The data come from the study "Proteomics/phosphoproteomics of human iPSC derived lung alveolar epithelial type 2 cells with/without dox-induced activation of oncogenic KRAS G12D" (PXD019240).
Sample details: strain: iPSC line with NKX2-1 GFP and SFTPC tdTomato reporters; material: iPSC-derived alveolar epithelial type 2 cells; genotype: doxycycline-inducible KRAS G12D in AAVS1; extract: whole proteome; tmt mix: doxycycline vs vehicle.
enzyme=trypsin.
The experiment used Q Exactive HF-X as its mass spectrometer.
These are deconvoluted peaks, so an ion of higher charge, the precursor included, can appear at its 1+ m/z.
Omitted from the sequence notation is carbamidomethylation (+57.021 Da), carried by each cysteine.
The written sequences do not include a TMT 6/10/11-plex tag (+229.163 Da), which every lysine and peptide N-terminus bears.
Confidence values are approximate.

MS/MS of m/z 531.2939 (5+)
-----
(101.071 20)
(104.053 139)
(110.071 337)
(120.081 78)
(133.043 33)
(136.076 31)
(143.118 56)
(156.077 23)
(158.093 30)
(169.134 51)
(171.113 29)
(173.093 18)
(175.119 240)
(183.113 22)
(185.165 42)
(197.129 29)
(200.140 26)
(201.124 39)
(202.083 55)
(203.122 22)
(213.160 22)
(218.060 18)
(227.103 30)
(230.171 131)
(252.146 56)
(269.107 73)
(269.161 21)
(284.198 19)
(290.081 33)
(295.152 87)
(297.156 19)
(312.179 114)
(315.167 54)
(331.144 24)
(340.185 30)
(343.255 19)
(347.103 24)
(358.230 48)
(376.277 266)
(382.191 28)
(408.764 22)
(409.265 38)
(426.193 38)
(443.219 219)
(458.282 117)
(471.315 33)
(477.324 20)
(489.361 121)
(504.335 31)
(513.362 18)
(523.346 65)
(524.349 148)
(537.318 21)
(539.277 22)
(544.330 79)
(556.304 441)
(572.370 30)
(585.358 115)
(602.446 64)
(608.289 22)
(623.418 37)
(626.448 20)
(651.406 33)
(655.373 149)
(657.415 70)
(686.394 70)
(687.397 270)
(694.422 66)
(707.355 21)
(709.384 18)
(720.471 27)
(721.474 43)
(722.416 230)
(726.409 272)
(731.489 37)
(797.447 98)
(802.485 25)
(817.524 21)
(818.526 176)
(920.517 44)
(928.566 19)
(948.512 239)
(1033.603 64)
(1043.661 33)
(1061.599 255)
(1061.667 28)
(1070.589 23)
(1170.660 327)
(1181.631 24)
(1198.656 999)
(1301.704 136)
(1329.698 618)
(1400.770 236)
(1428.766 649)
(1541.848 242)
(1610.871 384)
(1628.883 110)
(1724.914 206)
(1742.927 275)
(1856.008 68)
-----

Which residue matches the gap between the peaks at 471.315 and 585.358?
A gap of 114.043 fits asparagine (N), residue mass 114.043.

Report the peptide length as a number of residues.
Length: 21 residues.

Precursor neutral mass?
2651.433 Da. Working: subtract the proton mass 1.00728 from the m/z, then multiply by 5.

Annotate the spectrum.
b8 1198.656
b10 1428.766
b9 1329.698
y4 556.304
b12-H2O 1610.871
Imm-H 110.071
a8 1170.660
b13 1742.927
y6 726.409
b7 1061.599
b11 1541.848
y1 175.119
b6 948.512
a10 1400.770
b4 722.416
y3 443.219
b13-H2O 1724.914
y5 655.373
Imm-M 104.053
a9 1301.704
tag ion 230.171
b3 585.358
y2 312.179
b12 1628.883
y7 797.447
y2-NH3 295.152
int. HM 269.107
b14 1856.008
a4 694.422
a7 1033.603
int. AV-CO 143.118
int. SN 202.083
int. LSN 315.167
b1 358.230
a6 920.517
int. VL-CO 185.165
int. LS 201.124
y3-NH3 426.193
b2 471.315
int. PE 227.103
int. PEL 340.185
y1-NH3 158.093
int. AV 171.113
int. LHM 382.191
b8-NH3 1181.631
y4-NH3 539.277
int. PELHM 608.289
int. VL 213.160
int. LS-H2O 183.113
int. PELHMV 707.355
Imm-Q 101.071
int. LSN-H2O 297.156
int. AVL 284.198
y6-NH3 709.384

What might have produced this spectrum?
QINHPELHMVLSNLAAVLMHR [confident]

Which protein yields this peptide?
Tetratricopeptide repeat protein 19, mitochondrial (TTC19, Q6DKK2), residues 311 to 331.

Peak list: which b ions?
b1, b2, b3, b4, b6, b7, b8, b9, b10, b11, b12, b13 and b14.

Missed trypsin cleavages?
Count: 0.